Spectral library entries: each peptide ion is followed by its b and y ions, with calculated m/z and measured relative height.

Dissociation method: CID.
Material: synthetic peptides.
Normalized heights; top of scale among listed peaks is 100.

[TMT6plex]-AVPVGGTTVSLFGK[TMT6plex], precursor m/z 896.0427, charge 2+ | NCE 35
[301.2073,20] <b1>
[376.2757,3] <y1>
[400.2757,33] <b2>
[433.2972,7] <y2>
[497.3285,2] <b3>
[580.3656,10] <y3>
[596.3969,6] <b4>
[653.4184,4] <b5>
[693.4497,5] <y4>
[696.4084,3] <y12^2>
[710.4398,3] <b6>
[745.9426,4] <y13^2>
[780.4817,17] <y5>
[811.4875,3] <b7>
[879.5501,5] <y6>
[912.5352,2] <b8>
[980.5978,5] <y7>
[1011.6036,6] <b9>
[1081.6455,4] <y8>
[1098.6356,3] <b10>
[1138.6670,5] <y9>
[1195.6884,15] <y10>
[1211.7197,4] <b11>
[1294.7568,4] <y11>
[1358.7881,5] <b12>
[1391.8096,100] <y12>
[1415.8096,3] <b13>
[1490.8781,5] <y13>

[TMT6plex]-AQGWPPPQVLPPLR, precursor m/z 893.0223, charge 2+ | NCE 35
[301.2073,3] <b1>
[429.2659,8] <b2>
[482.3085,11] <y4>
[486.2874,17] <b3>
[508.8162,1] <y9^2>
[557.3426,1] <y10^2>
[595.3926,3] <y5>
[672.3667,46] <b4>
[694.4610,1] <y6>
[769.4194,3] <b5>
[919.5724,4] <y8>
[1016.6251,12] <y9>
[1113.6779,100] <y10>
[1190.6520,3] <b9>
[1299.7572,4] <y11>
[1303.7361,11] <b10>
[1356.7787,6] <y12>
[1484.8373,3] <y13>

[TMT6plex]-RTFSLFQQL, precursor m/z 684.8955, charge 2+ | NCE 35
[260.1605,4] <y2>
[361.2133,2] <b4^2>
[386.2713,4] <b1>
[388.2191,2] <y3>
[417.7554,4] <b5^2>
[487.3190,1] <b2>
[491.2896,16] <b6^2>
[535.2875,2] <y4>
[555.3189,55] <b7^2>
[619.3481,100] <b8^2>
[634.3874,5] <b3>
[721.4194,5] <b4>
[834.5035,21] <b5>
[981.5719,33] <b6>
[983.5197,2] <y8>
[1109.6305,38] <b7>
[1237.6891,1] <b8>

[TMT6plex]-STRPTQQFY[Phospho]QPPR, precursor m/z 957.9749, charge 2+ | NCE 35
[369.2245,14] <y3>
[497.2831,3] <y4>
[514.7880,1] <b7^2>
[574.3510,10] <b3>
[588.3221,1] <b8^2>
[709.8370,4] <b9^2>
[740.3127,2] <y5>
[772.4515,3] <b5>
[773.8663,7] <b10^2>
[799.8774,3] <y12^2>
[822.3926,3] <b11^2>
[870.9191,4] <b12^2>
[887.3811,20] <y6>
[900.5101,100] <b6>
[1028.5686,3] <b7>
[1175.6371,2] <b8>
[1244.5460,3] <y9>
[1341.5988,13] <y10>
[1418.6667,2] <b9>
[1546.7252,20] <b10>
[1643.7781,2] <b11>

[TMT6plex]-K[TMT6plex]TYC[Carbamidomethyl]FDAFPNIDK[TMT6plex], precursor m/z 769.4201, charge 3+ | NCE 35
[376.2757,18] <y1>
[408.2448,12] <y5^2>
[426.2732,1] <b3^2>
[481.7791,4] <y6^2>
[491.3027,12] <y2>
[506.2885,3] <b4^2>
[587.4281,1] <b1>
[604.3867,7] <y3>
[637.3362,50] <b6^2>
[672.8547,70] <b7^2>
[718.4297,7] <y4>
[746.3890,100] <b8^2>
[794.9153,3] <b9^2>
[815.4824,63] <y5>
[851.9368,4] <b10^2>
[908.4788,6] <b11^2>
[962.5508,6] <y6>
[965.9923,9] <b12^2>
[1033.5880,11] <y7>
[1148.6149,1] <y8>
[1273.6652,2] <b6>
[1344.7023,4] <b7>
[1491.7706,11] <b8>

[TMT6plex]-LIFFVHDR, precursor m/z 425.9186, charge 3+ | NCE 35
[175.1190,38] <y1>
[214.1060,41] <y3^2>
[263.6403,21] <y4^2>
[290.1459,23] <y2>
[337.1745,26] <y5^2>
[343.2543,7] <b1>
[410.7086,14] <y6^2>
[456.3383,49] <b2>
[467.2507,1] <y7^2>
[493.8049,12] <b6^2>
[526.2732,77] <y4>
[551.3184,20] <b7^2>
[603.4067,100] <b3>
[673.3416,25] <y5>
[750.4752,76] <b4>
[820.4100,2] <y6>
[849.5436,19] <b5>